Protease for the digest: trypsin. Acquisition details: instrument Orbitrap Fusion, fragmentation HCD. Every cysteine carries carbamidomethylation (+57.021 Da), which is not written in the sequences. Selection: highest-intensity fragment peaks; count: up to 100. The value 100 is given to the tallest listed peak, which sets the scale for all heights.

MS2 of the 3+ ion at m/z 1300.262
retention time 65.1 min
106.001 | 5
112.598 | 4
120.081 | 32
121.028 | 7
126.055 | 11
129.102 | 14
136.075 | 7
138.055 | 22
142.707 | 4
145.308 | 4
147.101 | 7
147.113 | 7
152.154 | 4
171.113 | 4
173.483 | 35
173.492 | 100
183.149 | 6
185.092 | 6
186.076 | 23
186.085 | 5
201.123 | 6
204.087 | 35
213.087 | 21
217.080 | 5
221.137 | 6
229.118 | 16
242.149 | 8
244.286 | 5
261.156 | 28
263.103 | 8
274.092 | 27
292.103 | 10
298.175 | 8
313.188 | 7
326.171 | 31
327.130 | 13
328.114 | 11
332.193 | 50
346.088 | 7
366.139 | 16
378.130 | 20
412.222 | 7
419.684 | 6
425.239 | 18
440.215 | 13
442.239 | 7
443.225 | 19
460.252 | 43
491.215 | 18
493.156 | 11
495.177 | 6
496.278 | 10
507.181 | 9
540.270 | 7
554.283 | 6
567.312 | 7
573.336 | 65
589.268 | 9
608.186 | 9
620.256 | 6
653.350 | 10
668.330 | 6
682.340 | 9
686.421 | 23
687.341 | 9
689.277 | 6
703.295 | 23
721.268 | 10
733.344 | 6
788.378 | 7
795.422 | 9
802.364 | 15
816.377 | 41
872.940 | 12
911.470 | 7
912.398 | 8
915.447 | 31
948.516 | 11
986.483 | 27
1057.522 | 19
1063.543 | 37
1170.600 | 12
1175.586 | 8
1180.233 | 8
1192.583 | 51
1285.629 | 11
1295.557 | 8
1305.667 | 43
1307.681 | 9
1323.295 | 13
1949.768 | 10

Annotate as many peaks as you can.
147.11 = y1 +K; 261.16 = y2 +N; 332.19 = y3 +A; 460.25 = y4 +Q; 573.34 = y5 +L; 686.42 = y6 +I; 948.52 = y8 +DF; 1063.54 = y9 +D; 1192.58 = y10 +E; 1305.67 = y11 +L; 872.94 = y15(2+); 229.12 = b2 +LD; 491.22 = b4 +FD; 703.30 = b6 +PD; 816.38 = b7 +I; 915.45 = b8 +V; 986.48 = b9 +A; 1057.52 = b10 +A; 1170.60 = b11 +L; 1285.63 = b12 +D; 129.10 = y1-18; 442.24 = y4-18; 443.23 = y4-17; 201.12 = a2; 788.38 = a7; 171.11 = internal VA; 185.09 = internal DP-28; 213.09 = internal DP; 242.15 = internal LQ; 263.10 = internal DF; 313.19 = internal LQA; 326.17 = internal PDI; 327.13 = internal PDN; 328.11 = internal DPD; 346.09 = internal DDD; 378.13 = internal DFD; 425.24 = internal PDIV; 440.22 = internal PDNL; 493.16 = internal DDDF; 496.28 = internal PDIVA; 567.31 = internal PDIVAA; 682.34 = internal PDNLLE; 120.08 = Imm-F

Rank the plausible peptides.
LDFDPDIVAALDDDFDFDDPDNLLEDDFILQANK
Certainty: 99%